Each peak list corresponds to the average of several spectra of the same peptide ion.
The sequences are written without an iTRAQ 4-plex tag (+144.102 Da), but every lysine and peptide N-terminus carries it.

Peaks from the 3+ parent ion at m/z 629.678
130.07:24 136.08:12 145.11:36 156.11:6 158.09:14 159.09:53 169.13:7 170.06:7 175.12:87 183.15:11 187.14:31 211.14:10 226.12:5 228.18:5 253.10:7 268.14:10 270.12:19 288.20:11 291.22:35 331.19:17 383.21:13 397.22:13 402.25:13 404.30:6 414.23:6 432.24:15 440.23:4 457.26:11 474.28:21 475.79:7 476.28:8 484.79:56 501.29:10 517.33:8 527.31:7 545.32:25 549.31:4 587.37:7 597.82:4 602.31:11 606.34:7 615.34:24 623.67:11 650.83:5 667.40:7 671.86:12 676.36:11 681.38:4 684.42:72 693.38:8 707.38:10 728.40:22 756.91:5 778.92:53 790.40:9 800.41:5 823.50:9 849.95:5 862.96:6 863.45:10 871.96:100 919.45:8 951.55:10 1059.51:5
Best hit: WTLMNEQRPIWLR
ID confidence: firm
Formula: C84[13C]3H135N24[15N]O20S
Calculated monoisotopic mass: 1886.0107 Da
Explained intensity: 64%
Residues whose order the peaks leave open: Q7-R8
Matched peaks: 145.11 [whole tag] | 158.09 [y1-NH3] | 159.09 [W immonium] | 175.12 [y1] | 183.15 [internal PI-CO] | 211.14 [internal PI] | 288.20 [y2] | 331.19 [b1] | 397.22 [internal PIW] | 414.23 [b2-H2O] | 432.24 [b2] | 457.26 [y3-NH3] | 474.28 [y3] | 476.28 [y7-NH3++] | 484.79 [y7++] | 517.33 [a3] | 527.31 [b3-H2O] | 545.32 [b3] | 549.31 [y8++] | 587.37 [y4] | 597.82 [y9-NH3++] | 602.31 [b8++] | 606.34 [y9++] | 623.67 [parent-H2O+++] | 650.83 [b9++] | 667.40 [y5-NH3] | 671.86 [y10++] | 676.36 [b4] | 684.42 [y5] | 707.38 [b10++] | 728.40 [y11++] | 778.92 [y12++] | 790.40 [b5] | 800.41 [b11++] | 823.50 [y6-NH3] | 919.45 [b6] | 951.55 [y7-NH3]

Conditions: Taxon: Plasmodium falciparum. Note that fragmentation was by HCD.